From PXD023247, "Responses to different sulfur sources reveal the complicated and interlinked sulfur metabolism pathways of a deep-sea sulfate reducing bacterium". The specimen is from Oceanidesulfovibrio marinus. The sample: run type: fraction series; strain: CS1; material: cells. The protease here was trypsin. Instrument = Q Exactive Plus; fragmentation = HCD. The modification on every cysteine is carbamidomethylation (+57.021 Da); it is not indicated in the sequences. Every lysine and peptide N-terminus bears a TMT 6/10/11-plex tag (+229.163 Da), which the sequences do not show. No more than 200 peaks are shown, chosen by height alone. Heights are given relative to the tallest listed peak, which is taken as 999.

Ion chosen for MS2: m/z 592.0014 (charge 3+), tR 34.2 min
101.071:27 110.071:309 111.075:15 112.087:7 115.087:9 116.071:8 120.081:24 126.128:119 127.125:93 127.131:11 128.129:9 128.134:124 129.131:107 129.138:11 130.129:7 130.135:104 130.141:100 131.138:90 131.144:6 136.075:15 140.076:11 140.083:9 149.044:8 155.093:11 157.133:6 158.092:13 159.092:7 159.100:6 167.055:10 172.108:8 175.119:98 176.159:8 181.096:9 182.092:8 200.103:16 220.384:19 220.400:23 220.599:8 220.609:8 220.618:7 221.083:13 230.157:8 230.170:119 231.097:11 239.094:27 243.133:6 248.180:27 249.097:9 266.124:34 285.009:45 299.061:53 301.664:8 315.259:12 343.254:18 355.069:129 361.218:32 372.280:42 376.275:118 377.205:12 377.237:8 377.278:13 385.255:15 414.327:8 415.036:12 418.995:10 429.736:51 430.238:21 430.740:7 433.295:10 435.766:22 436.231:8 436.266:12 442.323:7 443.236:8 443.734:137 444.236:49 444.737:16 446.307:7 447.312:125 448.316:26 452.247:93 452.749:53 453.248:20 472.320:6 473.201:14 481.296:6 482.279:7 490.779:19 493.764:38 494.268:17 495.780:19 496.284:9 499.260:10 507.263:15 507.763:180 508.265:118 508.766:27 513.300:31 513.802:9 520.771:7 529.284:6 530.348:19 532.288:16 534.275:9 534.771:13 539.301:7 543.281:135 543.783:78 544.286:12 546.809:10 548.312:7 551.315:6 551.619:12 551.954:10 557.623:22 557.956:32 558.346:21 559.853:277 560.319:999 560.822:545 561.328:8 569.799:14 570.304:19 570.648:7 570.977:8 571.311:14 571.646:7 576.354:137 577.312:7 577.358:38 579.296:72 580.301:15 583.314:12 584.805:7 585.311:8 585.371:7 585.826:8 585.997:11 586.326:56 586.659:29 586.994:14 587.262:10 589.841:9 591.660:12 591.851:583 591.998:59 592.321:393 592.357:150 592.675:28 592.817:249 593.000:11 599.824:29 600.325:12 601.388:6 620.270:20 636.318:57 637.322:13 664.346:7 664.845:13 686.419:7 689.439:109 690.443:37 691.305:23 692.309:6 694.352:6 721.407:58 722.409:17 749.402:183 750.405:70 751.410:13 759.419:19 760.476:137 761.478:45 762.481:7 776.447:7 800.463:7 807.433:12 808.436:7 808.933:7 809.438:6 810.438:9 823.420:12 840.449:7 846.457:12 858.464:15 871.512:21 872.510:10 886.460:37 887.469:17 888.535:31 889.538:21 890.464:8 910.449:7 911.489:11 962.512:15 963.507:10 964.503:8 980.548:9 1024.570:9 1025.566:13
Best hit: FSDGLHQALEAK
Confidence in the match: firm
Modifications: only the fixed ones | Chemical formula: C74[13C]8H130N18[15N]2O23 | Calculated mass: 1772.9827 Da | Precursor mass error: -0.2 ppm | Share of listed intensity explained: 44% | Bonds covered: 10 of 11 | Measured neutral mass: 1772.982 Da | Order not fixed by the main ion series: S2-D3
Fragment matches: 101.071 immonium Q, 110.071 immonium H, 111.075 immonium H 13C, 120.081 immonium F, 126.128 tag reporter, 127.125 tag reporter, 127.131 tag reporter, 128.129 tag reporter, 128.134 tag reporter, 129.131 tag reporter, 129.138 tag reporter, 130.129 tag reporter, 130.135 tag reporter, 130.141 tag reporter, 131.138 tag reporter, 131.144 tag reporter, 172.108 internal-QA-CO, 200.103 internal-QA, 230.170 whole tag, 243.133 internal-LE, 266.124 internal-HQ, 376.275 y1, 377.237 b1, 377.278 y1 13C, 435.766 y6-H2O++, 436.231 internal-GLHQ, 436.266 y6-H2O++ 13C, 443.734 b6++, 444.236 b6++ 13C, 444.737 b6++ 13C2, 447.312 y2, 448.316 y2 13C, 507.763 b7++, 508.265 b7++ 13C, 508.766 b7++ 13C2, 513.300 y7++, 513.802 y7++ 13C, 534.275 b8-H2O++, 534.771 b8-NH3++, 543.281 b8++, 543.783 b8++ 13C, 544.286 b8++ 13C2, 558.346 y3-H2O, 576.354 y3, 577.358 y3 13C, 579.296 b3, 580.301 b3 13C, 585.997 p-H2O+++, 586.326 p-NH3+++, 586.659 p-NH3+++ 13C, 586.994 p-NH3+++ 13C2, 589.841 y9-NH3++, 591.998 p+++, 599.824 b9++, 600.325 b9++ 13C, 636.318 b4, 637.322 b4 13C, 664.346 b10++, 689.439 y4, 690.443 y4 13C, 721.407 a5, 722.409 a5 13C, 749.402 b5, 750.405 b5 13C, 751.410 b5 13C2, 760.476 y5, 761.478 y5 13C, 762.481 y5 13C2, 858.464 a6, 871.512 y6-NH3, 872.510 y6-NH3 13C, 886.460 b6, 887.469 b6 13C, 888.535 y6, 889.538 y6 13C
Probable second peptide in the scan: M[Oxidation]IFGESVR (2+, m/z 592.32): 175.119 y1, 361.218 y3, 694.352 y6, 807.433 y7, 823.420 b5, 910.449 b6